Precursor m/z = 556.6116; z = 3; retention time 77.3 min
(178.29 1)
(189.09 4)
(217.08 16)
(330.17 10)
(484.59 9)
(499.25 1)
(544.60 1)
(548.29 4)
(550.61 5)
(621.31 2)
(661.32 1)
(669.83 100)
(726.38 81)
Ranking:
1. SELPIMHQDWLNGK (90%)
Error: -0.5 ppm; Matched intensity: 98%; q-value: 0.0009; Observed mass: 1666.813 Da
Fragment matches:
(178.29 1) <none>
(189.09 4) <a2>
(217.08 16) <b2>
(330.17 10) <b3>
(484.59 9) <y12+++>
(499.25 1) <y8++>
(544.60 1) <none>
(548.29 4) <none>
(550.61 5) <prec-H2O+++>
(621.31 2) <y10++>
(661.32 1) <y11-NH3++>
(669.83 100) <y11++>
(726.38 81) <y12++>

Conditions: In terms of species, the sample is from Mus musculus. Digested with trypsin. Spectra were acquired by CID fragmentation; the instrument was Orbitrap Fusion Lumos.